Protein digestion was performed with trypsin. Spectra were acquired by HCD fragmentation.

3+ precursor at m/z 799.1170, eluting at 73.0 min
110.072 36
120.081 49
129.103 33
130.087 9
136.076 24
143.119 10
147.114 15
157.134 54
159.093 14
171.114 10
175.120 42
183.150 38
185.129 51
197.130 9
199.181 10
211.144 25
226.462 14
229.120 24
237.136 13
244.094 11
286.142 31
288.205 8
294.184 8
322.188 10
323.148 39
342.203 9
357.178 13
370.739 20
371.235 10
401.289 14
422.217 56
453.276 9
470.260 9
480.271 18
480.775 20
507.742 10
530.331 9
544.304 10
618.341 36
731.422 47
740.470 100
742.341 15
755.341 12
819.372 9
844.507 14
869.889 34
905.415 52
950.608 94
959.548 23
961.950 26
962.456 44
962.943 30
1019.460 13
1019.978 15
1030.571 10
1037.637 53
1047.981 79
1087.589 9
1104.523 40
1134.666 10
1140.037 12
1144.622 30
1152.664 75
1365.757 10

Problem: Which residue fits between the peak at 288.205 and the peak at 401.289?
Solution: The match is leucine or isoleucine (L/I): gap 113.084, residue mass 113.084.

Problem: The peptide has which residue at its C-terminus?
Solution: R (arginine).

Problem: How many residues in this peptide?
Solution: Residue count: 23.

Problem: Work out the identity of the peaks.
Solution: 175.12 = y1 +R | 288.21 = y2 +L | 401.29 = y3 +L | 530.33 = y4 +E | 740.47 = y6 +PL | 370.74 = y6(2+) | 950.61 = y8 +PI | 1037.64 = y9 +S | 1152.66 = y10 +D | 323.15 = b3 +NAH | 422.22 = b4 +V | 618.34 = b6 +PV | 731.42 = b7 +I | 844.51 = b8 +L | 959.55 = b9 +D | 480.27 = b9(2+) | 1030.57 = b10 +A | 1087.59 = b11 +G | 544.30 = b11(2+) | 1144.62 = b12 +G | 1134.67 = y10-H2O | 183.15 = PI-CO internal | 197.13 = VP internal | 211.14 = PI internal | 229.12 = LD internal | 237.14 = HV internal | 244.09 = DAG internal | 342.20 = ILD internal | 357.18 = LDAG internal | 453.28 = IPLE internal | 110.07 = imm(H) | 480.78 = b9(2+)+i

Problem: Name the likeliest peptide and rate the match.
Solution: NAHVPVILDAGGVDSPIPLELLR
Chance of being right: 0.99